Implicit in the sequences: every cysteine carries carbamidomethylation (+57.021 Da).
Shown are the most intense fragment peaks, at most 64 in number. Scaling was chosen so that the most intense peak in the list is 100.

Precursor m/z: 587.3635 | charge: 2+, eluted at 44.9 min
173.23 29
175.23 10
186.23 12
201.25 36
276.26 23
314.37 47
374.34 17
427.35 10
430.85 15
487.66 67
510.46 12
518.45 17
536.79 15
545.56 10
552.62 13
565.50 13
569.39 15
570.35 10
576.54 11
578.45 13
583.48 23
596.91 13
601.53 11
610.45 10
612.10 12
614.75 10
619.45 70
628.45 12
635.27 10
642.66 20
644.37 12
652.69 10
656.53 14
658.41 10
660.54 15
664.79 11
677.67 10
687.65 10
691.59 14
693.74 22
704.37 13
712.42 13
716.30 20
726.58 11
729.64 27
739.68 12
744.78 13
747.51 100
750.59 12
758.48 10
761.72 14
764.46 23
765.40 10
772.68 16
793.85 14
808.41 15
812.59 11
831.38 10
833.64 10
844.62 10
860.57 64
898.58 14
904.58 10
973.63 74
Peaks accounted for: 173.23 is a2 | 175.23 is y1 | 201.25 is b2 | 276.26 is y2 | 314.37 is b3 | 374.34 is y6^2+ | 427.35 is b4 | 430.85 is y7^2+ | 487.66 is y8^2+ | 518.45 is y4 | 578.45 is p-H2O^2+ | 619.45 is y5 | 656.53 is b6 | 747.51 is y6 | 860.57 is y7 | 898.58 is b8 | 973.63 is y8
ID: TVLIKTIETR, 99%
Elemental formula: C52H96N14O16; Monoisotopic mass: 1172.7129 Da; From protein: Peripherin isoform X1 (PRPH, A0ABM5FNU1); Location: 445-454; Taxon: Pogona vitticeps

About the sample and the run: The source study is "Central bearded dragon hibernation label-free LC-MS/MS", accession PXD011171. Derived from Pogona vitticeps. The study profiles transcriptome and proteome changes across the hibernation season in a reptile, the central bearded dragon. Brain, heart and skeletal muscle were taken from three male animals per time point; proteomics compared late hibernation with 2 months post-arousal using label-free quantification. Proteins were cut into peptides with trypsin. Instrument used: Orbitrap Fusion Lumos. Fragments were measured at unit resolution, so match them within 0.5 m/z.